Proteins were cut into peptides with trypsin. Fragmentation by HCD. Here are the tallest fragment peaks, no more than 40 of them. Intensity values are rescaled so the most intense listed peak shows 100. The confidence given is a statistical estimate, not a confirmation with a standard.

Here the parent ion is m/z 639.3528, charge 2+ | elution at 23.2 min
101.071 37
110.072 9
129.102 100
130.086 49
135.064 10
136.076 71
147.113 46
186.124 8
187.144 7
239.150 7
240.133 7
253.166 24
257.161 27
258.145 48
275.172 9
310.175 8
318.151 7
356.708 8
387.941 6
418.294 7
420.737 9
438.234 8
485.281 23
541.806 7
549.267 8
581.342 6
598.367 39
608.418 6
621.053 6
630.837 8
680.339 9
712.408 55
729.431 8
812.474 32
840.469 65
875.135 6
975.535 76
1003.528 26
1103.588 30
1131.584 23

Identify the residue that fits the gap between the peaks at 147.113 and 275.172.
That is a gap of 128.059, so it matches glutamine (Q) (residue mass 128.059).

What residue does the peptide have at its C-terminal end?
Lysine (K).

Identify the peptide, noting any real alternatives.
- LRSQLNQYQK, 99%

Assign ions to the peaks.
y1 at 147.113, y2 at 275.172, y3 at 438.234, y5 at 680.339, b4 at 485.281, b5 at 598.367, b6 at 712.408, b6^2 at 356.708, b7 at 840.469, b7^2 at 420.737, b8 at 1003.528, b9 at 1131.584, y1-H2O at 129.102, y1-NH3 at 130.086, y2-H2O at 257.161, y2-NH3 at 258.145, y4-NH3 at 549.267, b2-NH3 at 253.166, b5-NH3 at 581.342, a7 at 812.474, a8 at 975.535, a9 at 1103.588, precursor-NH3^2 at 630.837, Q immonium at 101.071, Y immonium at 136.076

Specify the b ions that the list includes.
b4, b5, b6, b7, b8 and b9.